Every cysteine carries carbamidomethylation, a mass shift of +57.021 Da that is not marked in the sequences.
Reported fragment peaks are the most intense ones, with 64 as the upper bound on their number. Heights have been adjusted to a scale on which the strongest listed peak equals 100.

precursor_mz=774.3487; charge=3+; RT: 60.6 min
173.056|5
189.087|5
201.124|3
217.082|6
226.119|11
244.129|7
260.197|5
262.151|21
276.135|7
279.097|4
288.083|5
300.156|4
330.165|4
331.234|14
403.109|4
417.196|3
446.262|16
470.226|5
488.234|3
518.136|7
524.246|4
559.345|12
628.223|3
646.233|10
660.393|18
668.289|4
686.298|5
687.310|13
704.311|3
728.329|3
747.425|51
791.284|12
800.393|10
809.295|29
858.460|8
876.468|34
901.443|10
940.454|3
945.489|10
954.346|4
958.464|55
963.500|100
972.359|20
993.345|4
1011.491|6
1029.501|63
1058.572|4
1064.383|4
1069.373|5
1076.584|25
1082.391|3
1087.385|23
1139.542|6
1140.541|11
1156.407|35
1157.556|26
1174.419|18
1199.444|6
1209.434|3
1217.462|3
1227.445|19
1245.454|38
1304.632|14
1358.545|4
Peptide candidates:
1. DGDDDKYYDSALSESTLDALK (high, 99%)
Calculated monoisotopic mass: 2320.0230 Da
Error: +0.5 ppm
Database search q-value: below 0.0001
Order not shown by the fragments: D1-G2, L20-K21
Marked peaks:
y9 963.500
y7 747.425
b11 1245.454
b10-H2O 1156.407
y8 876.468
b7 809.295
y10 1076.584
b9 1087.385
b8 972.359
b11-H2O 1227.445
y6 660.393
b10 1174.419
y4 446.262
y3 331.234
y5 559.345
b7-H2O 791.284
y9-H2O 945.489
b6 646.233
y8-H2O 858.460
int DK 244.129
b5 518.136
int SE 217.082
b2 173.056
y2 260.197
b3 288.083
int ST 189.087
b9-H2O 1069.373
y10-H2O 1058.572
int LDA 300.156
int YD 279.097
b4 403.109
b12 1358.545
int LSE 330.165
b8-H2O 954.346
a11 1217.462
int LS 201.124
b6-H2O 628.223
int LSES 417.196

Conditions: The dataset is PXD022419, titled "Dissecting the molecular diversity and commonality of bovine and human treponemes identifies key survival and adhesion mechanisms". Recorded for this sample: organism: Treponema phagedenis; material: cell pellet. The digesting enzyme was trypsin. Instrument used: Q Exactive.